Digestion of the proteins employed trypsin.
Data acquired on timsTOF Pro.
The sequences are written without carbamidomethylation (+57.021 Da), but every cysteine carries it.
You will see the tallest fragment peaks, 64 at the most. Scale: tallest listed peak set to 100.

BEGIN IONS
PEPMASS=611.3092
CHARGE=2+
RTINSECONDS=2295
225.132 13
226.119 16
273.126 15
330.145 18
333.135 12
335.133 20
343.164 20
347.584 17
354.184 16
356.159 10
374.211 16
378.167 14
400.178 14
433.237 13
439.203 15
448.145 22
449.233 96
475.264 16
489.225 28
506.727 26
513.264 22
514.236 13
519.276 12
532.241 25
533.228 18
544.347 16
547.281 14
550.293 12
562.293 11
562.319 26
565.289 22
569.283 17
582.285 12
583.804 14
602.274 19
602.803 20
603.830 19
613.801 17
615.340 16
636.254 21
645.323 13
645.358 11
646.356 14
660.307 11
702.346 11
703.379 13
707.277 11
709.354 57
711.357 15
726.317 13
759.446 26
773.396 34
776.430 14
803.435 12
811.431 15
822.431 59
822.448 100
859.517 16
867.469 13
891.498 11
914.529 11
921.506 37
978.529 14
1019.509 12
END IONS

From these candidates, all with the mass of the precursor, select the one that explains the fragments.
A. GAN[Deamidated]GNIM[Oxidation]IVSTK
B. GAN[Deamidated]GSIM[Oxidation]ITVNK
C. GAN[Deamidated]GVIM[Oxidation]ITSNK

C - GAN[Deamidated]GVIM[Oxidation]ITSNK.

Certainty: confident
Assignments: 343.164: AN[Deamidated]GV internal, 374.211: IM[Oxidation]I internal, 400.178: b5, 449.233: y4, 513.264: b6, 547.281: y10^2, 562.319: y5, 602.803: precursor-17^2, 645.358: y6-64, 660.307: b7, 709.354: y6, 773.396: b8, 822.431: y7, 914.529: y9-64, 921.506: y8, 978.529: y9